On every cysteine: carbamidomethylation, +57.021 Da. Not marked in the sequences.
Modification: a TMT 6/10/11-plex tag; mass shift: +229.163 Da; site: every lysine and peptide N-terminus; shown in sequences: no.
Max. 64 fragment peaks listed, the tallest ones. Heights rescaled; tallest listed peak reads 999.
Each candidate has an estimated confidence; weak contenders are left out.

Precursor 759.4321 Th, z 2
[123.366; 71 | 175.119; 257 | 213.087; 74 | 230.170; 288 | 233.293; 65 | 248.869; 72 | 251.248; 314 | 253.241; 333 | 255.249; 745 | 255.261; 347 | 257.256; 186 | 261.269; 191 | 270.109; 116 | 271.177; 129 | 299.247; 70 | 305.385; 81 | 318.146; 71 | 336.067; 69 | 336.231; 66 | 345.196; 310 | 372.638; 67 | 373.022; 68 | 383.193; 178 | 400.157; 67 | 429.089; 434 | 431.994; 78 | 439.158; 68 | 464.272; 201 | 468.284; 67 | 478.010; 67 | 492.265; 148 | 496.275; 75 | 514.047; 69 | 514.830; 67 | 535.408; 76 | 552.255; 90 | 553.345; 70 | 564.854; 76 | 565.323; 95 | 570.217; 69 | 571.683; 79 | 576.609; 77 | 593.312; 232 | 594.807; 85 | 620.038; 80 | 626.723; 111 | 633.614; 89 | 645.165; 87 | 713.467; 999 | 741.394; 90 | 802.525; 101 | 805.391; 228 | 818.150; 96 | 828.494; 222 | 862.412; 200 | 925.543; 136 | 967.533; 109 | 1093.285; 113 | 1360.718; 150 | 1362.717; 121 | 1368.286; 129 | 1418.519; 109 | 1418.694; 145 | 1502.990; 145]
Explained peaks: 175.119 y_1, 230.170 intact tag, 270.109 internal PN[Deamidated]G, 271.177 y_2-NH3, 345.196 b_1, 383.193 internal PN[Deamidated]GL, 464.272 a_2, 492.265 b_2, 496.275 internal PN[Deamidated]GLL, 593.312 b_3, 713.467 y_7, 805.391 b_5, 828.494 y_8, 862.412 b_6, 925.543 y_9
Hits: {"DFTPN[Deamidated]GLLAAIR": "very strong"}
Modified residues: deamidation on N5
Precursor mass error: +2.9 ppm
Intensity explained: 38%
Cleavages seen: 7 of 11
Protein: ATP synthase membrane subunit f (A0A3Q2EA08)
Residues: 27-38
Measured neutral mass: 1516.850 Da
Order taken from the database: L7-I11

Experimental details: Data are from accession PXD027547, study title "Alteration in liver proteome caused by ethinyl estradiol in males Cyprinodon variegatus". Source organism: Cyprinodon variegatus. Sample conditions: run type: fraction series; material: liver; sex: male; TMT mix: 5 ethinyl estradiol 100 ng/L pools and 5 solvent control (DMSO) pools; time: 7 days exposure. The protease here was trypsin. Measured on LTQ Orbitrap Elite.